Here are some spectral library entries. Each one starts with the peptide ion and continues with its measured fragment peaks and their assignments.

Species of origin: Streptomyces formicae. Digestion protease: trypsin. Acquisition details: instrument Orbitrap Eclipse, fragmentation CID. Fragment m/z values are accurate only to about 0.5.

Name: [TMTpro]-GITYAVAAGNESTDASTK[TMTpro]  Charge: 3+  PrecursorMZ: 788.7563
451.28 | 64.6 [y1]
490.80 | 22.0
526.36 | 10.5
552.36 | 55.5 [y2]
603.42 | 35.8
639.46 | 60.1 [y3]
640.33 | 10.8 [y3 iso1]
675.25 | 16.8
676.38 | 63.8 [b11++]
676.91 | 18.8
710.53 | 29.5 [y4]
728.41 | 11.6 [y12++]
739.44 | 14.5 [b4]
746.29 | 12.3
753.55 | 13.7
761.14 | 12.6
761.59 | 12.7 [b13-H2O++]
762.38 | 11.0
770.89 | 35.1 [b13++]
771.59 | 14.0
776.64 | 100.0
777.12 | 99.3
810.45 | 15.9 [b5]
825.40 | 12.2 [y5]
827.89 | 14.1 [b14++]
863.38 | 67.0 [b15++]
863.87 | 28.8
906.89 | 27.0 [b16++]
907.46 | 15.6
909.47 | 39.3 [b6]
910.41 | 10.8 [b6 iso1]
926.49 | 11.6 [y6]
948.45 | 34.4 [b17-H2O++]
948.94 | 22.2
977.45 | 11.0
980.54 | 37.6 [b7]
1013.54 | 18.8 [y7]
1051.60 | 44.8 [b8]
1052.56 | 14.2 [b8 iso1]
1108.59 | 11.0 [b9]
Certainty: very high

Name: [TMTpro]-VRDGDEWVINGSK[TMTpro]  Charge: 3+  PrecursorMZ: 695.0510
424.26 | 48.7 [b5++]
424.74 | 15.9
451.34 | 31.0 [y1]
488.72 | 16.7 [b6++]
538.34 | 17.3 [y2]
581.76 | 30.2 [b7++]
595.38 | 45.8 [y3]
596.35 | 95.8
631.29 | 100.0 [b8++]
631.82 | 44.7
638.31 | 15.4
642.63 | 12.7
659.53 | 36.2
660.04 | 56.1
667.40 | 40.7
668.70 | 21.7
673.86 | 22.4
675.24 | 13.8 [b3]
677.33 | 47.4
677.86 | 17.5
683.22 | 23.3
683.76 | 17.3
685.90 | 59.7
686.54 | 42.4
687.93 | 20.9 [b9++]
709.41 | 38.9 [y4]
744.81 | 43.2 [b10++]
745.38 | 18.6
773.30 | 15.3 [b11++]
822.39 | 20.2 [y5]
956.37 | 12.9
961.46 | 12.9
961.95 | 15.4
962.41 | 22.3
963.42 | 29.3
963.94 | 40.4
964.46 | 85.8
964.95 | 54.0
1236.60 | 16.8 [y8]
1261.62 | 14.8 [b8]
Certainty: very high

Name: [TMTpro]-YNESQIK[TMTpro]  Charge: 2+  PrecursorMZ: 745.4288
440.32 | 12.8 [a1]
451.30 | 71.8 [y1]
468.23 | 24.9 [b1]
564.43 | 26.8 [y2]
582.28 | 13.1 [b2]
692.55 | 15.8 [y3]
710.20 | 8.4
711.41 | 40.2 [b3]
713.86 | 10.4
719.22 | 20.6
719.59 | 12.8
723.54 | 24.0
724.14 | 71.1
727.32 | 27.6
727.73 | 17.6
728.41 | 8.5
736.35 | 31.9 [parent-H2O++]
736.92 | 47.9
763.60 | 8.9
779.51 | 37.7 [y4]
780.39 | 10.4
798.32 | 13.9 [b4]
908.49 | 18.2 [y5]
926.37 | 37.0 [b5]
934.63 | 11.2
966.44 | 20.3
1022.51 | 48.9 [y6]
1039.49 | 89.8 [b6]
1040.50 | 10.5 [b6 iso1]
1185.60 | 16.6
1260.63 | 30.9
1328.71 | 33.5
1329.66 | 91.5
1330.66 | 46.2
1331.68 | 49.8
1332.74 | 100.0
1333.71 | 63.7
1334.72 | 87.6
1335.73 | 90.2
1336.66 | 13.2
Certainty: very high